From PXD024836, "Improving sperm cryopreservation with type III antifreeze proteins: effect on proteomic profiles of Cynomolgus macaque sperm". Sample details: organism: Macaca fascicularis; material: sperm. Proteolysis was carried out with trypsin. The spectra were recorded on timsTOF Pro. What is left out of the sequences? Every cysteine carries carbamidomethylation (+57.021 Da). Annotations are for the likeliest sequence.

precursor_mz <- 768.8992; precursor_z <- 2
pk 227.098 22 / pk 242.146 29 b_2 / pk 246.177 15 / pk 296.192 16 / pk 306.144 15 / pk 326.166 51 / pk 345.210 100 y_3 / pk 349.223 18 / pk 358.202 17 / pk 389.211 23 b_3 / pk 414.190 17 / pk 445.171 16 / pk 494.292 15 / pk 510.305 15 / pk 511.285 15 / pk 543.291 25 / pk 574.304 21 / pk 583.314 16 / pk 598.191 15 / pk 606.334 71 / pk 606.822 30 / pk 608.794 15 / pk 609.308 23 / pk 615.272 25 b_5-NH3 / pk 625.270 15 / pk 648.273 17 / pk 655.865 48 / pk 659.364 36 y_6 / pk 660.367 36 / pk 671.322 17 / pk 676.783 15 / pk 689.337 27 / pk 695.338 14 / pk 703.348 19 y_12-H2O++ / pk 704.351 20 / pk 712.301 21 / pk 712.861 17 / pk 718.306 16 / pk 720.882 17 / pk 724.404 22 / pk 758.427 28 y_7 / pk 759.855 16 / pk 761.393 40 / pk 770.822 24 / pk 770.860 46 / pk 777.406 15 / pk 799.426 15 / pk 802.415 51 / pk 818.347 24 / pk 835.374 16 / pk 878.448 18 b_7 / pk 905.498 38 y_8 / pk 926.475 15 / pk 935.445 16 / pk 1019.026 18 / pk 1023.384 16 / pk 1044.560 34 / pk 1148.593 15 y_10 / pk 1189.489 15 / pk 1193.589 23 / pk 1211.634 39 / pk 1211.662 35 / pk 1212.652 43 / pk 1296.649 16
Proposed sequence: LQFNEFVNTVPTK
Reliability: 99%
Next best: -
Error: -9.5 ppm
Share of listed intensity explained: 21%
Cleavages seen: 6 of 12
Observed mass: 1535.784 Da
Order taken from the database: L1-Q2, N4-E5, N8-V10, P11-K13